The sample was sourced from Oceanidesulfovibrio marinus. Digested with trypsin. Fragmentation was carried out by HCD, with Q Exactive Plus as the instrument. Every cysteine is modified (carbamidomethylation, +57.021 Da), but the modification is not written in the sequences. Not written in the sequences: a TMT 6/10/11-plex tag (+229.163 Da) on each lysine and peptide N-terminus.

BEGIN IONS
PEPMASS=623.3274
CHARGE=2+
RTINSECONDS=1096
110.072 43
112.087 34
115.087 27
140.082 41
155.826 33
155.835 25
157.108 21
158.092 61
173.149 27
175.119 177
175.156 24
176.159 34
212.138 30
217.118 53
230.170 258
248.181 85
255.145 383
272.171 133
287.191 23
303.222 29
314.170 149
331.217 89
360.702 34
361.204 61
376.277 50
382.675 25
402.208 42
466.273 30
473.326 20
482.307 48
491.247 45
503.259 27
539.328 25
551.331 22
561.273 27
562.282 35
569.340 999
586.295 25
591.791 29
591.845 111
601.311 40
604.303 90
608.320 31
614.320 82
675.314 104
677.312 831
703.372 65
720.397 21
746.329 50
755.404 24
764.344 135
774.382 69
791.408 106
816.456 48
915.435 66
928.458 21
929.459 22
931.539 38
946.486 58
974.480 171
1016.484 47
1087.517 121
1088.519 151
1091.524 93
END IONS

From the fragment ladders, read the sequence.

The neutral mass of the precursor (m/z 623.3274, 2+) is 1244.640 Da.

y ladder from the C-terminus, baseline water + proton = 19.018:
y1 175.119: +156.101 = R
y2 272.171: +97.052 = P
y4 482.307: +210.136 = possibly L/I + P
y5 569.340: +87.033 = S
y(n) 755.404: +186.064 = possibly W, or A + D, or E + G
y(n) 915.435: +160.031 = C(+57.02)
Spacing between the final y ion and MH+: 330.21 = T with the terminal +229.16

With a proton (1.007) as the starting point, the b ladder from the N-terminus reads:
b1 331.217: +330.210 = T with the terminal +229.16
b2 491.247: +160.030 = C(+57.02)
b3 562.282: +71.035 = A
b4 677.312: +115.030 = D
b5 764.344: +87.032 = S
b7 974.480: +210.136 = possibly L/I + P
Difference between MH+ less water and the last b ion: 253.16 = possibly P + R

Reading, N- to C-terminus: TCADS(210.136 Da)PR (unresolved stretches are given as masses).

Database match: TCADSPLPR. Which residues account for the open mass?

210.136: PL, 210.137 by calculation
Calculated mass 1244.639 Da; observed 1244.640 Da.

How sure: 0.99
Annotated peaks: 175.12 y(1)+; 272.17 y(2)+; 482.31 y(4)+; 569.34 y(5)+; 755.40 y(7)+; 915.44 y(8)+; 331.22 b(1)+; 491.25 b(2)+; 562.28 b(3)+; 677.31 b(4)+; 764.34 b(5)+; 974.48 b(7)+; 157.11 y(1)-H2O+; 158.09 y(1)-NH3+; 255.15 y(2)-NH3+; 551.33 y(5)-H2O+; 746.33 b(5)-H2O+; 303.22 a(1)+; 946.49 a(7)+; 614.32 parent-H2O++; 112.09 Imm-R-NH3; 230.17 cleaved tag